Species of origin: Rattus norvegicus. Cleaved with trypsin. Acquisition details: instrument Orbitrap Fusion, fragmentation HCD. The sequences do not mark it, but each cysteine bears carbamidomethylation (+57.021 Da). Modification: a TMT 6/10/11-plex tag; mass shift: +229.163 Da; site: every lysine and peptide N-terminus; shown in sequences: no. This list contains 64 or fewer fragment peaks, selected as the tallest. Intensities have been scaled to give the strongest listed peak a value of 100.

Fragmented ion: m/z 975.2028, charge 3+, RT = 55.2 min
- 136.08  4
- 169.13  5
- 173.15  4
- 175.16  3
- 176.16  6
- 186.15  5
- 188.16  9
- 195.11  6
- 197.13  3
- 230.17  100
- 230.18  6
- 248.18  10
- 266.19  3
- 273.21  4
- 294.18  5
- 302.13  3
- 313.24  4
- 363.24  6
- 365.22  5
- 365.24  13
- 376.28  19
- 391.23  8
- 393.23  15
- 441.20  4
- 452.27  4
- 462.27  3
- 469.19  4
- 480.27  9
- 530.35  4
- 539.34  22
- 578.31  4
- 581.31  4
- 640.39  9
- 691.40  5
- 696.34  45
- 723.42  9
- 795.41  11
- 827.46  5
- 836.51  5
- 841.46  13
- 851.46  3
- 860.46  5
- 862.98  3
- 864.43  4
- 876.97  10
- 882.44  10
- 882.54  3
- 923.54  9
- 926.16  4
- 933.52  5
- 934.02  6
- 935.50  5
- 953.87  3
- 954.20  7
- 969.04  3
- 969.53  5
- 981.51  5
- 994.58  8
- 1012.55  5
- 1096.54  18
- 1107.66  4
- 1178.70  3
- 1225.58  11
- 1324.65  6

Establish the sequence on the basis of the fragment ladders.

The precursor m/z of 975.2028 at charge 3+ translates to a neutral mass of 2922.587 Da.

y series, reading in from the C-terminus, initial value water plus a proton (19.018):
y1 376.28: +357.26 = K(+229.16)
y2 539.34: +163.06 = Y
y3 640.39: +101.05 = T
Delta (MH+ - last y): 2283.20 = unidentified residues

b series, N-terminal residue first, counted from a proton (1.007):
b1 393.23: +392.22 = Y with the terminal +229.16
b2 480.27: +87.04 = S
b3 581.31: +101.04 = T
b4 696.34: +115.03 = D
b5 795.41: +99.07 = V
b6 882.44: +87.03 = S
b7 981.51: +99.07 = V
b8 1096.54: +115.03 = D
b9 1225.58: +129.04 = E
b10 1324.65: +99.07 = V

Between the cleavages of b 1324.65 and y 640.39, by the precursor mass: 959.56 = unidentified residues

What the steps support is YSTDVSVDEV(959.56 Da)TYK; they leave the rest open.

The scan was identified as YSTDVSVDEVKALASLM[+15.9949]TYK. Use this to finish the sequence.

- K[+229.1629]ALASLM[+15.9949]: calculated 959.568, observed 959.56
Its calculated mass is 2922.587 Da, and the precursor gives 2922.587.

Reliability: near certain, 99%
Identified fragments: 136.08 = immonium Y; 230.17 = intact tag; 302.13 = DVS internal; 365.24 = a1; 376.28 = y1; 393.23 = b1; 452.27 = a2; 480.27 = b2; 539.34 = y2; 581.31 = b3; 640.39 = y3; 696.34 = b4; 723.42 = y4-CH4SO; 795.41 = b5; 836.51 = y5-CH4SO; 841.46 = b11(2+); 864.43 = b6-H2O; 876.97 = b12(2+); 882.44 = b6; 923.54 = y6-CH4SO; 933.52 = b13(2+); 934.02 = b13(2+) M+1; 953.87 = precursor-CH4SO(3+); 954.20 = precursor-CH4SO(3+) M+1; 969.04 = b14(2+); 969.53 = precursor-NH3(3+); 981.51 = b7; 994.58 = y7-CH4SO; 1012.55 = b15(2+); 1096.54 = b8; 1107.66 = y8-CH4SO; 1178.70 = y9-CH4SO; 1225.58 = b9; 1324.65 = b10